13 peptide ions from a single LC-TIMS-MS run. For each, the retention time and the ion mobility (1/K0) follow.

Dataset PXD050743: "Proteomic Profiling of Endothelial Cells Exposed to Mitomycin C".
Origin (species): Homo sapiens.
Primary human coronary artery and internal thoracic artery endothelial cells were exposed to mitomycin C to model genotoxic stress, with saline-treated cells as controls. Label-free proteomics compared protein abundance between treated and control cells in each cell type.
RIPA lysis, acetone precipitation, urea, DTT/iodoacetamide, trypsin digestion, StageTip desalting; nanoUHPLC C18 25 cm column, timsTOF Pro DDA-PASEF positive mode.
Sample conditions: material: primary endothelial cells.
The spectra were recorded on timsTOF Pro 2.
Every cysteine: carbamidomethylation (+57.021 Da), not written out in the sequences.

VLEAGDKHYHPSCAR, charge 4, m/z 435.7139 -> 1/K0 0.764, RT 7.4 min
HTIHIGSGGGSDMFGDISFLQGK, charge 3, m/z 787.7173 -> 1/K0 0.930, RT 48.0 min
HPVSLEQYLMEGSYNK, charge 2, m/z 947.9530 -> 1/K0 1.122, RT 40.0 min
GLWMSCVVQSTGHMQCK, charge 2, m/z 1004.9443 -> 1/K0 1.244, RT 36.2 min
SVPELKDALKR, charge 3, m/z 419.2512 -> 1/K0 0.726, RT 17.9 min
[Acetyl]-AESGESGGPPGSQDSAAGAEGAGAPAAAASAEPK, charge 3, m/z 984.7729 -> 1/K0 1.182, RT 20.2 min
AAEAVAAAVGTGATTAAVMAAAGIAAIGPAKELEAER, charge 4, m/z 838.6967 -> 1/K0 1.091, RT 62.1 min
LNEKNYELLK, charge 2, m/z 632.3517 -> 1/K0 0.980, RT 18.6 min
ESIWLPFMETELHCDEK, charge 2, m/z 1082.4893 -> 1/K0 1.197, RT 56.5 min
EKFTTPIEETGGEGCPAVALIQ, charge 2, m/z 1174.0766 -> 1/K0 1.239, RT 46.9 min
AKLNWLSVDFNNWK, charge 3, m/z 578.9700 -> 1/K0 0.781, RT 52.4 min
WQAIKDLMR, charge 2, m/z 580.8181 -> 1/K0 0.920, RT 29.9 min
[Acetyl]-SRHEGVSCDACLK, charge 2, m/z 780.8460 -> 1/K0 1.004, RT 9.5 min